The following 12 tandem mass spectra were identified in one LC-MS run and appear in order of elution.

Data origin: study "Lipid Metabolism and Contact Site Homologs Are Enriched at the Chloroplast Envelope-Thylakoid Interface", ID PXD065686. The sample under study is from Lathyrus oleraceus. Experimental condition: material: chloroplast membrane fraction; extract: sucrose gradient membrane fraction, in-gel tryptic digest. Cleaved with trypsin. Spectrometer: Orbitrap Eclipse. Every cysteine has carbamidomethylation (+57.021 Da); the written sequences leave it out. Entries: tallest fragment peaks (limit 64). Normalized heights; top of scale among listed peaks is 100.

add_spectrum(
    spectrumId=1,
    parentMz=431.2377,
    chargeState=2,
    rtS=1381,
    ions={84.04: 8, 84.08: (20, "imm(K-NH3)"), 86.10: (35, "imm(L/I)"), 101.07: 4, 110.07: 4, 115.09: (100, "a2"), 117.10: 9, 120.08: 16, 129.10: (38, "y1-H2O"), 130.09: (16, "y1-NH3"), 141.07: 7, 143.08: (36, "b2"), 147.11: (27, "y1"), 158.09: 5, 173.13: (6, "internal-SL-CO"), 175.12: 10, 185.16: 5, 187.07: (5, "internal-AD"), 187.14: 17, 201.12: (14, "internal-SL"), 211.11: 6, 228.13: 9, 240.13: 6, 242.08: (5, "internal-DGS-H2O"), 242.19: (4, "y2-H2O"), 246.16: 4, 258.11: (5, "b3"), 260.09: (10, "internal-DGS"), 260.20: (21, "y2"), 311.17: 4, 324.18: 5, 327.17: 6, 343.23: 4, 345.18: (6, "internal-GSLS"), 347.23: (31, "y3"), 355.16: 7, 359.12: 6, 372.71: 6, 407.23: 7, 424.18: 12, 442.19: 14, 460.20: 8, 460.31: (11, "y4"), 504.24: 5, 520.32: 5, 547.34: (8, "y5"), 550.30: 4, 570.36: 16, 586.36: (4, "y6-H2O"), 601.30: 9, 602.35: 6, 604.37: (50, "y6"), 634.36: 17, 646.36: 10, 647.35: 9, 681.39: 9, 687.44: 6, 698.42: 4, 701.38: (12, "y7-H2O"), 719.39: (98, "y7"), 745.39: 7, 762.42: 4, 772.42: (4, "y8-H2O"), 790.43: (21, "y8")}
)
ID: AADGSLSLK [99%]

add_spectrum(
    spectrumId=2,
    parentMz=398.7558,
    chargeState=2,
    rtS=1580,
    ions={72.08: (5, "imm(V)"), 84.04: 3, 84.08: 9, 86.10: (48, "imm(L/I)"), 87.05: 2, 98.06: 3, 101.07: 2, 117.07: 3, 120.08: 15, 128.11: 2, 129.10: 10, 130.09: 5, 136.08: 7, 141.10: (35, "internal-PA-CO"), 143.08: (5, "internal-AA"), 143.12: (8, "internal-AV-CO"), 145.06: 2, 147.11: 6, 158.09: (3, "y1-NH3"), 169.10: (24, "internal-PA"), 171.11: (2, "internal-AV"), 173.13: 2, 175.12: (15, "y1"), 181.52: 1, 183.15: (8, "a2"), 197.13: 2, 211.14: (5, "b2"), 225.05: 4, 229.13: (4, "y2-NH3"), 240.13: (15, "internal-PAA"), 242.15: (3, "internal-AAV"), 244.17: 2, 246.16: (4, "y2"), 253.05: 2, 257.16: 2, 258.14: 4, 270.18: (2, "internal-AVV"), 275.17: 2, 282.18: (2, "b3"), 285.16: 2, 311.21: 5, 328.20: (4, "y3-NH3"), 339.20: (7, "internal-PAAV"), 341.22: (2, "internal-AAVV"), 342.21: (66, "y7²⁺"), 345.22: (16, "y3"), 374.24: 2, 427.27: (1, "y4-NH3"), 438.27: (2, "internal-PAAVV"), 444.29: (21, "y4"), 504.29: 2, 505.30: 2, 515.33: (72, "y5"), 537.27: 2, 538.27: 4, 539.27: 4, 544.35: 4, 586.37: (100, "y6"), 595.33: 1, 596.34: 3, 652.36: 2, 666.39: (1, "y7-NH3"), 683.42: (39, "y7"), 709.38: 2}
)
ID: IPAAVVAR [99%]

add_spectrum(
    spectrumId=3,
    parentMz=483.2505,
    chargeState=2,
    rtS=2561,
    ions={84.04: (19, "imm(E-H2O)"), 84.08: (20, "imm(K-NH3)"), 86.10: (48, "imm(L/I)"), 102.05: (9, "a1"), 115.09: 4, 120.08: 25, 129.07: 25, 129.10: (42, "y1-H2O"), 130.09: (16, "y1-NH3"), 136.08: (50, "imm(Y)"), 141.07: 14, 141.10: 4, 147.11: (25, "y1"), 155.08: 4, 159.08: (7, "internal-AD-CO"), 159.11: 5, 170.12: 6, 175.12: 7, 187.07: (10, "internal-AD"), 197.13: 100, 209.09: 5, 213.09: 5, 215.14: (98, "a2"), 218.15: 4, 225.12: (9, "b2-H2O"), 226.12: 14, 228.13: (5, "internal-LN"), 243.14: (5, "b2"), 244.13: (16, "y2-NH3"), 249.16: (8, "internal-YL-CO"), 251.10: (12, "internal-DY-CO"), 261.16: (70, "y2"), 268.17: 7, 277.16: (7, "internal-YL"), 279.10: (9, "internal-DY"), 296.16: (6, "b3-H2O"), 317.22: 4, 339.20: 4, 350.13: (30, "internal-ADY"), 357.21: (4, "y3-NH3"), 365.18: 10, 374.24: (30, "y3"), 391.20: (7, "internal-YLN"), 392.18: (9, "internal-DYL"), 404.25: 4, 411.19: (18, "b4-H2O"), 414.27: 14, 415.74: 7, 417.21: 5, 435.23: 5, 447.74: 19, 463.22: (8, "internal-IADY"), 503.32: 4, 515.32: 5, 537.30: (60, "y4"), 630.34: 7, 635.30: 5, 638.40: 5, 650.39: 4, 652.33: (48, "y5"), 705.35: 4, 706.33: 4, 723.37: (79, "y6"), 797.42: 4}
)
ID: EIADYLNK [99%]

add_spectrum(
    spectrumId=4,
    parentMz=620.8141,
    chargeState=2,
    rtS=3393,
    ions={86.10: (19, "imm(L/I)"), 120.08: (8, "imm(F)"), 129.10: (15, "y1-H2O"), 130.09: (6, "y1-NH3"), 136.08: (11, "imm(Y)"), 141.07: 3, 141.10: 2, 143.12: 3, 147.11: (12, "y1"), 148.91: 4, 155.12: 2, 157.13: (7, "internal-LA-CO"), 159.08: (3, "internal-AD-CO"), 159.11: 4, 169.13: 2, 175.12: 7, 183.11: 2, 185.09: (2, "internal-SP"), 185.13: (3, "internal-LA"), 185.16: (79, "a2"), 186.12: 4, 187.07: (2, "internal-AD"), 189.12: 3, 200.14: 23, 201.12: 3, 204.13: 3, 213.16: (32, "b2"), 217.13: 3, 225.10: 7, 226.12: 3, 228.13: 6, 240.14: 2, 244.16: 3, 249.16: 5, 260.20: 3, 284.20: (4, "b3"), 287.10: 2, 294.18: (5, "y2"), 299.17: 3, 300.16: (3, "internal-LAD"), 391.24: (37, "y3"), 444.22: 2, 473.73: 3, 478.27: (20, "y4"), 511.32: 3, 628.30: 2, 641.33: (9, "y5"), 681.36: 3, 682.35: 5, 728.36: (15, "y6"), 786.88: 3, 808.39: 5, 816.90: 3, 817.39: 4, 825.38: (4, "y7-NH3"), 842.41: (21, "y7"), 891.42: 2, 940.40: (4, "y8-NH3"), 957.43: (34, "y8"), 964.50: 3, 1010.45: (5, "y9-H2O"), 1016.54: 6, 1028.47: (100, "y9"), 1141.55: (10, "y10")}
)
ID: VLADNSYSPFK [99%]

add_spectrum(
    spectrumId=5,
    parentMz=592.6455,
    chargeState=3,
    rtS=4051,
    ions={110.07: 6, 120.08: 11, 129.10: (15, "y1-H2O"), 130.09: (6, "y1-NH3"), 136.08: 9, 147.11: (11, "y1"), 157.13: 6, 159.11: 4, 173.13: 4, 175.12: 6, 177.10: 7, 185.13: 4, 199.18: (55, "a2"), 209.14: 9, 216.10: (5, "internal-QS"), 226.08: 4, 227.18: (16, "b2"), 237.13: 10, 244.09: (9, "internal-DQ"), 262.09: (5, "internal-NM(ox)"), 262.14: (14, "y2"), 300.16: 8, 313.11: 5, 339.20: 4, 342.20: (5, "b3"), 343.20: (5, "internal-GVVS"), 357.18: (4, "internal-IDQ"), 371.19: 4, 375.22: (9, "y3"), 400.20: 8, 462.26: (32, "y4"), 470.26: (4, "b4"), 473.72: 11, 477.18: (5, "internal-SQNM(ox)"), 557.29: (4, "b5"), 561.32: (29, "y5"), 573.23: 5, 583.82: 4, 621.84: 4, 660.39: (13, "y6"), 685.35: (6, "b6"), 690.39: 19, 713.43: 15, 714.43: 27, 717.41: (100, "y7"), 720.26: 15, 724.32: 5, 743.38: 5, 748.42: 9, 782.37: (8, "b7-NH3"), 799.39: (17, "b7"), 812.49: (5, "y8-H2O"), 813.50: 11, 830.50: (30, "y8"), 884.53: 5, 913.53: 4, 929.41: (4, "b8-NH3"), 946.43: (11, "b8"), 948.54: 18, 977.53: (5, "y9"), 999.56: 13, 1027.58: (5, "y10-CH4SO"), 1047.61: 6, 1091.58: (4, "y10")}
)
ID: LIDQSQNM(ox)IGVVSLDK [99%]

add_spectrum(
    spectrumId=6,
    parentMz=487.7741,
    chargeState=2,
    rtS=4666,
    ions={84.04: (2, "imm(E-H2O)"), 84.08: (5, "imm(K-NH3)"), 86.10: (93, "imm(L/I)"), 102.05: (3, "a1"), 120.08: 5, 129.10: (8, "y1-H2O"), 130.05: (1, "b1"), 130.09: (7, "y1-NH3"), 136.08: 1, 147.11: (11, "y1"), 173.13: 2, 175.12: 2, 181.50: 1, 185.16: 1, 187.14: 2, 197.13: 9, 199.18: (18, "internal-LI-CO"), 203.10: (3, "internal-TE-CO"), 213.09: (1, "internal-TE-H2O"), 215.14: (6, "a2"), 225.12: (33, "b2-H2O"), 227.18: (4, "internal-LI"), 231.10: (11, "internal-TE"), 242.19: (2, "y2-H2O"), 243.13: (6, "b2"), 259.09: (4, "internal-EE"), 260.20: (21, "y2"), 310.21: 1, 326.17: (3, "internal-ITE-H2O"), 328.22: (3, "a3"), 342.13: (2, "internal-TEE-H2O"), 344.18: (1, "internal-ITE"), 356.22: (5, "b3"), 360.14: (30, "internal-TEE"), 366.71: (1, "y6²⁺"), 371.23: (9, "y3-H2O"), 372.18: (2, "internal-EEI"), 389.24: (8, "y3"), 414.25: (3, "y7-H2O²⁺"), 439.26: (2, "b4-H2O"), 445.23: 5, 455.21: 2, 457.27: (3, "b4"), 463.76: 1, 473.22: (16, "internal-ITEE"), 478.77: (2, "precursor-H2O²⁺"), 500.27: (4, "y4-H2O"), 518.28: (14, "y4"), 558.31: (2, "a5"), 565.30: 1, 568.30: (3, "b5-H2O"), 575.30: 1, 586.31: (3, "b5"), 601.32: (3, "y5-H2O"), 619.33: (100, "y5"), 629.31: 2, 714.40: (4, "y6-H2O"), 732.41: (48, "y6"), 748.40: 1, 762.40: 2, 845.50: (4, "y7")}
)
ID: (ac)-SLITEEIK [99%]

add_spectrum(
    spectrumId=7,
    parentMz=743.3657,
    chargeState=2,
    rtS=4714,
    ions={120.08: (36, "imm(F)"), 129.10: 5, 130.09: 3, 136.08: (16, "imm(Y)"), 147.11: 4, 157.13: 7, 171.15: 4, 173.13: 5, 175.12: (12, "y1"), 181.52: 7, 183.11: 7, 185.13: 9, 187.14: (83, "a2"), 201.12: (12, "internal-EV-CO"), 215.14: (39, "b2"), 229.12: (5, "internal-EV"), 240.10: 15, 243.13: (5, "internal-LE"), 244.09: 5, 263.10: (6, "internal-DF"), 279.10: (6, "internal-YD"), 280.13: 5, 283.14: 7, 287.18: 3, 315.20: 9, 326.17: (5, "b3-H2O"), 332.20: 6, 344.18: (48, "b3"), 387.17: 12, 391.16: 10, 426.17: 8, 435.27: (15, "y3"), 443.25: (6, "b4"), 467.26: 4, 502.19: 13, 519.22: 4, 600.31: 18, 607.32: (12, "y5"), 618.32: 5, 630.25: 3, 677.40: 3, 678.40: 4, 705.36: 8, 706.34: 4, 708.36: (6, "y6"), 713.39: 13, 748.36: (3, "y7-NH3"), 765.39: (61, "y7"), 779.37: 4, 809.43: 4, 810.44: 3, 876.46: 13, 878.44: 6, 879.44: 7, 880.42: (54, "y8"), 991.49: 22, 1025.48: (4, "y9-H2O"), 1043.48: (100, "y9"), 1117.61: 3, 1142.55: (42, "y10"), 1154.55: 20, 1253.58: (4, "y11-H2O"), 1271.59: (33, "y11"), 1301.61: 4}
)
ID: TLEVYDGTGDFLR [99%]

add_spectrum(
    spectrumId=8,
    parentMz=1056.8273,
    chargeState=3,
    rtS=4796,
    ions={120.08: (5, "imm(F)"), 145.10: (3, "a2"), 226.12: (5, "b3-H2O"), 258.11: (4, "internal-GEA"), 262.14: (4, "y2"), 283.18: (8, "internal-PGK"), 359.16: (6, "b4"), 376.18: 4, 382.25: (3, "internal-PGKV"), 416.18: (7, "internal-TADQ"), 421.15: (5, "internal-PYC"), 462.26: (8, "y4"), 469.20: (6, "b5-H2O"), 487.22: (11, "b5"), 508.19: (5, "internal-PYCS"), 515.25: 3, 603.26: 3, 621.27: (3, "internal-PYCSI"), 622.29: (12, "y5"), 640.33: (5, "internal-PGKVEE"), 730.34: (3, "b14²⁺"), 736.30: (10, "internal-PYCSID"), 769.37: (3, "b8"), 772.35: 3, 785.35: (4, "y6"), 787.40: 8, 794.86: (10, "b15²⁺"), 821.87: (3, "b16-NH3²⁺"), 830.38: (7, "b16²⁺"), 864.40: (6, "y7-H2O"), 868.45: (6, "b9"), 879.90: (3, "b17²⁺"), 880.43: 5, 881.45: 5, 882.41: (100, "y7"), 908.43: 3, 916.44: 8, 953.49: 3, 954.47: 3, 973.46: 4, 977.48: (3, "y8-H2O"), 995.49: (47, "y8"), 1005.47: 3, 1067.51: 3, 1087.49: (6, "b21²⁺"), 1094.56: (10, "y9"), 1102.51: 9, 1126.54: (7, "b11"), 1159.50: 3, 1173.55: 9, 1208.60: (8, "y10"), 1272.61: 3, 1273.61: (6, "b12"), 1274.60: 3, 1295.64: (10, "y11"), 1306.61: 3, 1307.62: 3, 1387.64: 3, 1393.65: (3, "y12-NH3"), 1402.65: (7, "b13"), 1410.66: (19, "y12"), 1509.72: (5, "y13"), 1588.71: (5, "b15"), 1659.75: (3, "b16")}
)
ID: ATADQPGKVEEFEGEAVDSNVLPYCSIDK [99%]

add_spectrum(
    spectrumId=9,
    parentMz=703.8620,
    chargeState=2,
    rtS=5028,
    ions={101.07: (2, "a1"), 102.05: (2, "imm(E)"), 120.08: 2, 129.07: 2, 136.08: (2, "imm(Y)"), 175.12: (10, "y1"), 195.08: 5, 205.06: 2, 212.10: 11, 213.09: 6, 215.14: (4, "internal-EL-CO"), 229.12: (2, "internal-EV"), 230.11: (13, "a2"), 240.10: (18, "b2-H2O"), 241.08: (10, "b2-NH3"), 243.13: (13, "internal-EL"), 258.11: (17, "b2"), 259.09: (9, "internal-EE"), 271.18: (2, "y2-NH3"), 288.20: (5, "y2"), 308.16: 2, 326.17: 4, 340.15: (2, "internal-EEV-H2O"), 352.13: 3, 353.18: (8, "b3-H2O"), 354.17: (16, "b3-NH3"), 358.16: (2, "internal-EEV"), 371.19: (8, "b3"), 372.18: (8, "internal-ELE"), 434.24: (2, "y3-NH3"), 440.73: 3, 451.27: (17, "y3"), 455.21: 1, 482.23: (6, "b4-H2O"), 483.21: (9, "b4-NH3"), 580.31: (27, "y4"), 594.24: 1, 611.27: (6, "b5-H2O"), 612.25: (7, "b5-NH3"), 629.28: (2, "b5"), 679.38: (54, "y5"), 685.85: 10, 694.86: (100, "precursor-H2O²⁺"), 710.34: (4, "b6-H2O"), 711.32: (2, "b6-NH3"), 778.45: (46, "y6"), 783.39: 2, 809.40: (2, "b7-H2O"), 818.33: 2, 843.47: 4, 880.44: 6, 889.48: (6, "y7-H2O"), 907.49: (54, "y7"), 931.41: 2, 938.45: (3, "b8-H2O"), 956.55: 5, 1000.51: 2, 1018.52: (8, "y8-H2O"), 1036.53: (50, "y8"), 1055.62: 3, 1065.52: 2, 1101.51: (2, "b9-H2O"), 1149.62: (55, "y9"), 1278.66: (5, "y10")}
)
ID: QELEEVVEYLR [99%]

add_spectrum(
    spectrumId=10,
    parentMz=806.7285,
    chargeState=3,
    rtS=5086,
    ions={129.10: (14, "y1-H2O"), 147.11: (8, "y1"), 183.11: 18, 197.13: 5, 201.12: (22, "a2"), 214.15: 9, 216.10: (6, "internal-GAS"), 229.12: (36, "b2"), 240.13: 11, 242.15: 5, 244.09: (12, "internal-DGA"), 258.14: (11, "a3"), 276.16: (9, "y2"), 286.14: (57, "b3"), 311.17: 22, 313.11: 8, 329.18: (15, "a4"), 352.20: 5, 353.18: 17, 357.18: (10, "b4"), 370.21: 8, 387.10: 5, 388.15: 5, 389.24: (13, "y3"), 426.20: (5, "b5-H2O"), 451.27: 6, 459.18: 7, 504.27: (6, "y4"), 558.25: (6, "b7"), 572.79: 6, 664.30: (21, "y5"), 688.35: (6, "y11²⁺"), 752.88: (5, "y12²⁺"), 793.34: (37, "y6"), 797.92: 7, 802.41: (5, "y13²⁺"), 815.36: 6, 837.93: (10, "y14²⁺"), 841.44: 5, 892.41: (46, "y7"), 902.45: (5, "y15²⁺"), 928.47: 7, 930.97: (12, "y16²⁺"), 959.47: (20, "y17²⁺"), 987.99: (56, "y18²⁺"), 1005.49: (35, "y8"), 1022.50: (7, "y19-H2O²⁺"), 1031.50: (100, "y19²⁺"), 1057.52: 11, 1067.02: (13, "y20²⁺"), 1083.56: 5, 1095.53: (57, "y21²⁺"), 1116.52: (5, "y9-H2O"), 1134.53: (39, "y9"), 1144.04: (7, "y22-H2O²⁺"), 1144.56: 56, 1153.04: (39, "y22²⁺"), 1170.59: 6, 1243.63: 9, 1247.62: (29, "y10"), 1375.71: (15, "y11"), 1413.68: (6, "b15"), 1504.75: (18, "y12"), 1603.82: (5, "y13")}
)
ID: LDGASGGGEAVEKLEIVECDLEK [99%]

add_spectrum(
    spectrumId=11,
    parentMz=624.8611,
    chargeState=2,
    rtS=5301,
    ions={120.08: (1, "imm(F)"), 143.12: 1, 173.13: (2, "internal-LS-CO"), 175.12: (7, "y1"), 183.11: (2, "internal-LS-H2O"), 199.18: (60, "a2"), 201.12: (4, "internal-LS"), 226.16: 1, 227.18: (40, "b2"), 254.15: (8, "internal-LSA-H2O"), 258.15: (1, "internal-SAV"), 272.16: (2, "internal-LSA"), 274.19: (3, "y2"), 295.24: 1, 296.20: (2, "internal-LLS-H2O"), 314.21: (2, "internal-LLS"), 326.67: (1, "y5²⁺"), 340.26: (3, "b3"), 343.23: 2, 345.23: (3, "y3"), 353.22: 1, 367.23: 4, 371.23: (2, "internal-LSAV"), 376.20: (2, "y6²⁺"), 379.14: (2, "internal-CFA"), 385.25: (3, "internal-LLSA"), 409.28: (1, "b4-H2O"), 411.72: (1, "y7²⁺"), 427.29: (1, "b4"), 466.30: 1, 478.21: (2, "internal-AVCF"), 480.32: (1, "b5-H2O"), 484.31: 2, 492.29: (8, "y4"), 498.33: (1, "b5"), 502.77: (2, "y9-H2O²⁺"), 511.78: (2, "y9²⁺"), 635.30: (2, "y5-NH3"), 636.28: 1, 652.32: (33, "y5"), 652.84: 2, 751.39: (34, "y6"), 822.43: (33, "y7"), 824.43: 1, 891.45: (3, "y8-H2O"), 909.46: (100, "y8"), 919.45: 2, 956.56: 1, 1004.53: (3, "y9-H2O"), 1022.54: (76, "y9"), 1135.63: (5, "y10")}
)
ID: LLLSAVCFAVR [99%]

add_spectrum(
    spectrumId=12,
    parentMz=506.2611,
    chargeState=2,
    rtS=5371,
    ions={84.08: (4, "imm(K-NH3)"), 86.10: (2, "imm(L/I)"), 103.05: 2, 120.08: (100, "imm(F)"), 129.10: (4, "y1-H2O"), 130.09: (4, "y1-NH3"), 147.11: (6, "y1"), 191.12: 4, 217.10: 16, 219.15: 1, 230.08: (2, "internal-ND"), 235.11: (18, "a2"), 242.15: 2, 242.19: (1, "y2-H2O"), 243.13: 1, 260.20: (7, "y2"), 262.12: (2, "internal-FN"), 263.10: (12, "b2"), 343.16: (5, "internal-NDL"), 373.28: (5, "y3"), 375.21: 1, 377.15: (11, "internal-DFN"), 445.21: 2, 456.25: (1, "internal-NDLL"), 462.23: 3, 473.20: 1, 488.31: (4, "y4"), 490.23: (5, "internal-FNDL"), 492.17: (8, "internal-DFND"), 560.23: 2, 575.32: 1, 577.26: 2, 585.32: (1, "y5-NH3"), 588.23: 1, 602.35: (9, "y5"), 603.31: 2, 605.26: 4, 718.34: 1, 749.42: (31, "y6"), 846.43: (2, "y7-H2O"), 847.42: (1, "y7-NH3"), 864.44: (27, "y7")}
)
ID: FDFNDLLK [99%]